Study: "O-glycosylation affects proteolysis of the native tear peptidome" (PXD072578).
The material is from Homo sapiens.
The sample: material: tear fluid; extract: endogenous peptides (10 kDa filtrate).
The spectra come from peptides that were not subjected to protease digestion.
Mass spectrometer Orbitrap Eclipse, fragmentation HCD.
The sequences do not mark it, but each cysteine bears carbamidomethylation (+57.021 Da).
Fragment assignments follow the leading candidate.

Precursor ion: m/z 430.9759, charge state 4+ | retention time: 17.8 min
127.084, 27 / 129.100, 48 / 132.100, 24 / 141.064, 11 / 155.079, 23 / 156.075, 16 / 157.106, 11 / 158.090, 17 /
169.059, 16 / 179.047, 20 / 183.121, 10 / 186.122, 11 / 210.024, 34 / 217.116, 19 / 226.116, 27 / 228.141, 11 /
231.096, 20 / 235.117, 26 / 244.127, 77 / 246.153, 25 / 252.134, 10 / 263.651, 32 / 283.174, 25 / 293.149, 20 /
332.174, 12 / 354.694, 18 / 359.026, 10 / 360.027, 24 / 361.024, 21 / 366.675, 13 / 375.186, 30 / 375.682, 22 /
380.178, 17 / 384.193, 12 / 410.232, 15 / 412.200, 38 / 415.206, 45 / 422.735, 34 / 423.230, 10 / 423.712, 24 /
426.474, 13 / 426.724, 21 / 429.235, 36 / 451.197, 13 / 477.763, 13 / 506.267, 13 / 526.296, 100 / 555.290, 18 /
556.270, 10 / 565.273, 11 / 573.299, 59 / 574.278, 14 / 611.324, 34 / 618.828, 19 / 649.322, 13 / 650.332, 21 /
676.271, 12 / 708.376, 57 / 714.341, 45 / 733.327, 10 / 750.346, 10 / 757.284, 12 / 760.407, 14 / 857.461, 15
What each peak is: {"158.090": "a2", "169.059": "b2-17", "244.127": "y2", "252.134": "internal GPP", "263.651": "y5^2", "283.174": "internal PGK", "375.186": "b8-18^2", "375.682": "b8-17^2", "384.193": "b8^2", "423.712": "b9-18^2", "426.474": "precursor-18^4", "426.724": "precursor-17^4", "429.235": "y8^2", "477.763": "y9^2", "506.267": "y10^2", "526.296": "y5", "565.273": "b6-17", "618.828": "y12^2", "750.346": "b8-17", "760.407": "y7", "857.461": "y8"}
Call: QGGNKPQGPPPHPGKPQ [90%]
PTMs: none
Molecular formula: C75H117N25O22
Monoisotopic mass: 1719.8805 Da
Backbone bonds with an ion: 7 of 16
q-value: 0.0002
Protein match: Basic salivary proline-rich protein 3 (PRB3, Q04118)
Measured neutral mass: 1719.874 Da